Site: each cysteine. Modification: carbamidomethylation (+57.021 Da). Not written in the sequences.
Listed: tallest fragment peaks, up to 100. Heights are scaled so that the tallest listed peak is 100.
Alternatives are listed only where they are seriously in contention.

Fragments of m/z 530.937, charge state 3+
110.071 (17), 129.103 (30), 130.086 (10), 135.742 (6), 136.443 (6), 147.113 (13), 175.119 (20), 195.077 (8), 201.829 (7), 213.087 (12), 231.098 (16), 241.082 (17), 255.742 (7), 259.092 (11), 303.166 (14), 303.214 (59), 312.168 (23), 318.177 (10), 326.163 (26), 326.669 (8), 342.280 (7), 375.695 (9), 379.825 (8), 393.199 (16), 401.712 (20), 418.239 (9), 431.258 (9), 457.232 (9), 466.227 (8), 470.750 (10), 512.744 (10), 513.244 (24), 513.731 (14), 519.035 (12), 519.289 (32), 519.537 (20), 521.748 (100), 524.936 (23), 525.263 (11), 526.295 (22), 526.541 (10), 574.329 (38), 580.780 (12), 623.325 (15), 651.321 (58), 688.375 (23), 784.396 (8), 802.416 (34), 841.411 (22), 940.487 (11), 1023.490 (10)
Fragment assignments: 110.071 imm H | 129.103 y1-H2O | 130.086 y1-NH3 | 147.113 y1 | 318.177 y3 | 326.163 b5++ | 375.695 b6++ | 431.258 y4 | 470.750 y9++ | 524.936 precursor-H2O+++ | 525.263 precursor-NH3+++ | 580.780 b10++ | 623.325 a5 | 651.321 b5 | 784.396 y7 | 841.411 y8 | 940.487 y9 | 1023.490 b9
Peptide: EVREHVGTDHLGNK
P(correct): 99%
Elemental formula: C66H107N23O23 | Theoretical neutral mass: 1589.7910 Da | Explained intensity: 32% | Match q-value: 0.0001 | Protein: NADH dehydrogenase [ubiquinone] 1 alpha subcomplex assembly factor 2 (Ndufaf2, Q59J78) | Residues: 18-31 | Stretches of unproven order: E1-H5, T8-D9, G12-N13

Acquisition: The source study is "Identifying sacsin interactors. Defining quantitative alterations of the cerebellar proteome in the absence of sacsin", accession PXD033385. The study's record names Homo sapiens and Mus musculus. Conditions of this sample: strain: C57BL/6; material: cerebellum; genotype: wild type; extract: whole tissue lysate (8 M urea); method: Orbitrap Exploris 480. Digested with trypsin. MS/MS fragmentation: HCD.